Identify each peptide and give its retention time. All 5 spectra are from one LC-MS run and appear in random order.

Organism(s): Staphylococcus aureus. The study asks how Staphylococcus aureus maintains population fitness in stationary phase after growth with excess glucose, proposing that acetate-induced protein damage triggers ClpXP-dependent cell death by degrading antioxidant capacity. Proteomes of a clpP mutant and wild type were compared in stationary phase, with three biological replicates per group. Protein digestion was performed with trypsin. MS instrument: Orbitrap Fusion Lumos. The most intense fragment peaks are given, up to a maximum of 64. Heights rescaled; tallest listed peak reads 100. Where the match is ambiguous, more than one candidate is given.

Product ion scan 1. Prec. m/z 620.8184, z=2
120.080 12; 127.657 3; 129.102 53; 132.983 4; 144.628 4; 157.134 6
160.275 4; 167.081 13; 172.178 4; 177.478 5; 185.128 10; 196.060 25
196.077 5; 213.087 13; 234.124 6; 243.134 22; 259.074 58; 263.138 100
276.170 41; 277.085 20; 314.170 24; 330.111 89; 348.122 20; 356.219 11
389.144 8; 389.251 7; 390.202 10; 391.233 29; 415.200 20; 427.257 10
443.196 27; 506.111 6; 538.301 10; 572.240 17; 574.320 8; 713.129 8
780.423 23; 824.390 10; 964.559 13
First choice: EM(+15.99)ALELFKPF (0.99)
Explained peaks: y2 (263.138) | y3 (391.233) | y4 (538.301) | y6 (780.423) | b2 (277.085) | b3 (348.122) | b2-CH4SO (213.087) | b2-H2O (259.074) | b3-H2O (330.111) | b4-H2O (443.196) | b5-H2O (572.240) | AL-CO internal (157.134) | AL internal (185.128) | LE internal (243.134) | FK internal (276.170) | ALE internal (314.170) | LEL internal (356.219) | LFK internal (389.251) | ELF internal (390.202) | ALEL internal (427.257) | imm F (120.080)
Recorded at 115.3 min

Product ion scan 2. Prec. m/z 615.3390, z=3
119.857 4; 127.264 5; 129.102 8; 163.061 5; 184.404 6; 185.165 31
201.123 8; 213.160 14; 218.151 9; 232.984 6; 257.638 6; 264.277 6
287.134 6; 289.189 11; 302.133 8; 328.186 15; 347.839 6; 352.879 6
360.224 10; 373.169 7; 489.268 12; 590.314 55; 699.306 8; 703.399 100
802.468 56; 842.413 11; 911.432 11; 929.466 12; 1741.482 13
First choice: VLDITNADSLVITEAAAK (0.99)
Explained peaks: y2 (218.151) | y3 (289.189) | y4 (360.224) | y5 (489.268) | y6 (590.314) | y7 (703.399) | y8 (802.468) | b2 (213.160) | b3 (328.186) | b9 (929.466) | y1-H2O (129.102) | y2-NH3 (201.123) | a2 (185.165) | TNA internal (287.134) | TEA internal (302.133) | TEAA internal (373.169)
Recorded at 101.7 min

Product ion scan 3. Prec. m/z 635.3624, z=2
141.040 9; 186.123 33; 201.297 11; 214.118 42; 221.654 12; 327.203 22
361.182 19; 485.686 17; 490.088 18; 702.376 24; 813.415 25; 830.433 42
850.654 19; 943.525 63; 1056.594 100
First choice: NVLLQILDEGR (0.99)
Explained peaks: y3 (361.182) | y6 (702.376) | y7 (830.433) | y8 (943.525) | y9 (1056.594) | b2 (214.118) | b3 (327.203) | y7-NH3 (813.415) | a2 (186.123)
Recorded at 108.8 min

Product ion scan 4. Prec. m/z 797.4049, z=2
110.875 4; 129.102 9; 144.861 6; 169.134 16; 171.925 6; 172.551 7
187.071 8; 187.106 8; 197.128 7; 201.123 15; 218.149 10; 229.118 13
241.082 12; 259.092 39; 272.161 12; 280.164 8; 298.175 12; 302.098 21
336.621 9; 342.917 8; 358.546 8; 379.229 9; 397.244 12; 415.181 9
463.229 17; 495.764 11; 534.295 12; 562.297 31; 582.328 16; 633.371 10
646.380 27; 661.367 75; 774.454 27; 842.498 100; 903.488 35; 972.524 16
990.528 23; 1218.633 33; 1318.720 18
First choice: PLHDVVIESIDVEE (0.99)
Explained peaks: b4 (463.229) | b5 (562.297) | b6 (661.367) | b7 (774.454) | b8 (903.488) | b9 (990.528) | b9^2 (495.764) | b11 (1218.633) | y2-H2O (259.092) | b9-H2O (972.524) | a6 (633.371) | SI internal (201.123) | ID internal (229.118)
Recorded at 81.3 min

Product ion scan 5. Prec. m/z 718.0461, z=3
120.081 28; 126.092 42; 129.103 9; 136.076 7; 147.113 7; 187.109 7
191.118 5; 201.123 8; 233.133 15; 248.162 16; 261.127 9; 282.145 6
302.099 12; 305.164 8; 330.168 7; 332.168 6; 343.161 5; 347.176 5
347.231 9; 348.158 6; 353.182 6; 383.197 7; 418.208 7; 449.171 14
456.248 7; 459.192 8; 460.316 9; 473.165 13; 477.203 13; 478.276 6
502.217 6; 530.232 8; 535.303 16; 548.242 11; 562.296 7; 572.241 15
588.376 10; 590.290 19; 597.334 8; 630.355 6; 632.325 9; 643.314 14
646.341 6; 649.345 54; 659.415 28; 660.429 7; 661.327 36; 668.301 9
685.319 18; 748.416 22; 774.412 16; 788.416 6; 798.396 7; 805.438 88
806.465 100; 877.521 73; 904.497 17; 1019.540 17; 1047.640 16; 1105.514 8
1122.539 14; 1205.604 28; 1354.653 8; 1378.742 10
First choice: M(+15.99)LSEIAISDEK(+42.01)AFAQLVTK (0.90)
Explained peaks: y1 (147.113) | y2 (248.162) | y3 (347.231) | y4 (460.316) | y5 (588.376) | y6 (659.415) | y8 (877.521) | y9 (1047.640) | y12 (1378.742) | b2 (261.127) | b3 (348.158) | b4 (477.203) | b5 (590.290) | b6 (661.327) | b7 (774.412) | b10 (1105.514) | y1-H2O (129.103) | b4-H2O (459.192) | b6-H2O (643.314) | a2 (233.133) | a5 (562.296) | LS internal (201.123) | LSE internal (330.168) | FAQ internal (347.176) | AFAQ internal (418.208) | SDEK(+42.01) internal (502.217) | imm F (120.081) | imm K(ac)-NH3 (126.092)
Recorded at 119.8 min